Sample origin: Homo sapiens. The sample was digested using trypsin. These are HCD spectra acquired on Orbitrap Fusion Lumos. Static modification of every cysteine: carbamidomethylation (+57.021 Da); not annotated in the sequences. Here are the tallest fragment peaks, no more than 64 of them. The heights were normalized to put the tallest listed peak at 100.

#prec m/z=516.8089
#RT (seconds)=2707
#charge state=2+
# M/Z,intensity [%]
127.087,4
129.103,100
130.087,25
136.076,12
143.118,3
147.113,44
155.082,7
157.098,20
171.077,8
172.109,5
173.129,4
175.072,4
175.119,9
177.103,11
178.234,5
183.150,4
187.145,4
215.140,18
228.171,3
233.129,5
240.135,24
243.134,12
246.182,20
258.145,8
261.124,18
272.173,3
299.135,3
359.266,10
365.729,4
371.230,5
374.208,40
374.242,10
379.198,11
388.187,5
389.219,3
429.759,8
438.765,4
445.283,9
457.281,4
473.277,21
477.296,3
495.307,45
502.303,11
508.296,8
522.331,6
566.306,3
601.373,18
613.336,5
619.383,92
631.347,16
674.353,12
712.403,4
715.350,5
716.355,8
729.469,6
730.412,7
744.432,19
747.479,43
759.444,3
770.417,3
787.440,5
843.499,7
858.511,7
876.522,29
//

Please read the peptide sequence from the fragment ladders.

The 2+ precursor ion, m/z 516.8089, has neutral mass 1031.603 Da.

We read the y series from the C-terminus, starting from water plus a proton (19.018):
y1 147.113: +128.095 = K
y2 246.182: +99.069 = V
y3 359.266: +113.084 = L/I
y4 522.331: +163.065 = Y
y5 619.383: +97.052 = P
y6 747.479: +128.096 = K
y7 876.522: +129.043 = E
What is left from the last y ion to MH+: 156.09 = maybe R, or G + V; order not shown

Stepping through the b ions from the N-terminus, beginning from a proton (1.007):
b? 157.098: +156.091 = maybe R, or G + V; order not shown
b? 674.353: +517.255 = an unassigned stretch
b? 787.440: +113.087 = L/I
(MH+ - H2O) less the final b ion: 227.16 = maybe K + V; order not shown

Reading, N- to C-terminus: (156.091 Da)EKPYLVK (unresolved stretches are given as masses). Any L could be I.

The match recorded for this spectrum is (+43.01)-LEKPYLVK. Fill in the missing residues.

(+43.01)-L weighs 156.090, for the gap of 156.091.
The peptide's calculated mass is 1031.602 Da.

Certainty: 90%
Identified fragments: y1 +K 147.113 | y2 +V 246.182 | y3 +L 359.266 | y4 +Y 522.331 | y5 +P 619.383 | y6 +K 747.479 | y6 2+ 374.242 | y7 +E 876.522 | y7 2+ 438.765 | b1 +(+43.01)-L 157.098 | b5 674.353 | b6 +L 787.440 | y1-NH3 130.087 | y2-H2O 228.171 | y6-NH3 2+ 365.729 | y7-H2O 858.511 | y7-H2O 2+ 429.759 | b6-NH3 770.417 | a1 129.103 | a2 258.145 | a6 759.444 | p-NH3 2+ 508.296 | int PY-CO 233.129 | int PY 261.124 | int PYL 374.208 | int KPY 389.219 | int PYLV 473.277 | int KPYL 502.303 | immonium Y 136.076